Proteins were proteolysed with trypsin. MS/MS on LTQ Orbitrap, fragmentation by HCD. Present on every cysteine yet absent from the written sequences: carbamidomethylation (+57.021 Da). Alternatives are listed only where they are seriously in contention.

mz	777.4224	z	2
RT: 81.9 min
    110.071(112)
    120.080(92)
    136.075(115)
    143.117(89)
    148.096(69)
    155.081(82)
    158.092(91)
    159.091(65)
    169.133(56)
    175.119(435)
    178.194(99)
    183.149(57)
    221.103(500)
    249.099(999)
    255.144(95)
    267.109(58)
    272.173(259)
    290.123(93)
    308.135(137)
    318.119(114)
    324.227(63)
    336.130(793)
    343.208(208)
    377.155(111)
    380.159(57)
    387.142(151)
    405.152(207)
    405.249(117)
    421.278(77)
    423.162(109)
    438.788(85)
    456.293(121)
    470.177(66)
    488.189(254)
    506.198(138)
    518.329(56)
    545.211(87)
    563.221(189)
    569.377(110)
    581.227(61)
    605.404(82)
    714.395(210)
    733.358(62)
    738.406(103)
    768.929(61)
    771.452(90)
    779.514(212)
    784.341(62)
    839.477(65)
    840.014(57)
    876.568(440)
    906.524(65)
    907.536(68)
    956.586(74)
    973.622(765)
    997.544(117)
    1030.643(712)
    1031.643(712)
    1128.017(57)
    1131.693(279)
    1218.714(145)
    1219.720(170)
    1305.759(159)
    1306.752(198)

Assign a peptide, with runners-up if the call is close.
[Gln->pyro-Glu]-QHSSTGPPPLLLAPR
Confidence: 99%
Lower-ranked matches: none

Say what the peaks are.
175.119 y1
272.173 y2
343.208 y3
456.293 y4
569.377 y5
779.514 y7
876.568 y8
438.788 y8++
973.622 y9
1030.643 y10
1131.693 y11
1218.714 y12
1305.759 y13
249.099 b2
336.130 b3
423.162 b4
581.227 b6
158.092 y1-NH3
255.144 y2-NH3
956.586 y9-NH3
318.119 b3-H2O
405.152 b4-H2O
506.198 b5-H2O
563.221 b6-H2O
221.103 a2
308.135 a3
155.081 int(GP)
324.227 int(PLL)
405.249 int(PPPL)
421.278 int(PPLL)
605.404 int(PPLLLA)
110.071 imm H
1031.643 y10 iso1
1219.720 y12 iso1
1306.752 y13 iso1

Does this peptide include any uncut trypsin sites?
No missed cleavages.